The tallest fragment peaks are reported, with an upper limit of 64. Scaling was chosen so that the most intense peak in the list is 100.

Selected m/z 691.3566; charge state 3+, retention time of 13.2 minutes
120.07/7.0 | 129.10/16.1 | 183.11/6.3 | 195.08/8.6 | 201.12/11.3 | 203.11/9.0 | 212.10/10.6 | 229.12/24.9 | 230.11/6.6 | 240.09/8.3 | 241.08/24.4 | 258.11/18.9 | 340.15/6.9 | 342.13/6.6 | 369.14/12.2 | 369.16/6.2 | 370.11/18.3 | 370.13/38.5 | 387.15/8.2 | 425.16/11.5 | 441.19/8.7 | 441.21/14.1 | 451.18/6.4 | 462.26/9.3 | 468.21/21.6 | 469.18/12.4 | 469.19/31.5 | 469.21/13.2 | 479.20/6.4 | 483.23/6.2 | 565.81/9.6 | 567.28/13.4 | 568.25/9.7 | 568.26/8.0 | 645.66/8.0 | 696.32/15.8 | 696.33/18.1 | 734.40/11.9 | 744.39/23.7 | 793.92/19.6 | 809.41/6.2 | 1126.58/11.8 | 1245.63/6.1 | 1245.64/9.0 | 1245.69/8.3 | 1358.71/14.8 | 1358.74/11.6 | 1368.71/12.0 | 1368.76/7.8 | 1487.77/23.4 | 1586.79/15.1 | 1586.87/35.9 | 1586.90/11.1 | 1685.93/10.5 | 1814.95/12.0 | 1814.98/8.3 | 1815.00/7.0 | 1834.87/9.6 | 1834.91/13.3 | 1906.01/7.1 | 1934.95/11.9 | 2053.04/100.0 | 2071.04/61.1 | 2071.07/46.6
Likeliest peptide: QEEVVEIDGKQVQQKDVT (prob. 0.99)
Monoisotopic mass: 2071.0433 Da | Precursor error: +2.2 ppm | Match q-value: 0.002 | Protein match: Glycoprotein integral membrane protein 1 (GINM1, Q9NU53) | Protein positions: 133-150 | Observed mass: 2071.048 Da
Peaks accounted for:
  370.13 b(3)-NH3
  1586.87 y(14)
  469.19 b(4)-NH3
  229.12 int EV
  241.08 b(2)-NH3
  744.39 y(13)++
  1487.77 y(13)
  468.21 b(4)-H2O
  793.92 y(14)++
  258.11 b(2)
  696.32 b(6)-H2O
  1358.71 y(12)
  567.28 b(5)-H2O
  469.21 b(4)-H2O isotope
  369.14 b(3)-H2O
  1814.95 y(16)
  1934.95 b(17)-H2O
  201.12 y(2)-H2O
  1685.93 y(15)
  565.81 y(10)++
  462.26 y(4)
  1245.64 y(11)
  240.09 b(2)-H2O
  387.15 b(3)
  568.26 b(5)-NH3
  120.07 y(1)
  230.11 a(2)
  809.41 b(7)-H2O

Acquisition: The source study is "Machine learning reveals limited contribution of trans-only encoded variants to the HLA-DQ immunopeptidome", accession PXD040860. The sample comes from Homo sapiens. Sample details: run type: fraction series; strain: IHW09023; material: HLA-homozygous B lymphoblastoid cells; medium: RPMI with 15% fetal bovine serum and sodium pyruvate; extract: HLA-DQ-bound peptides (SPVL3 antibody affinity eluate); fraction: RP-HPLC fraction 18. The samples were not digested with a protease. The measurements were made on TripleTOF 5600.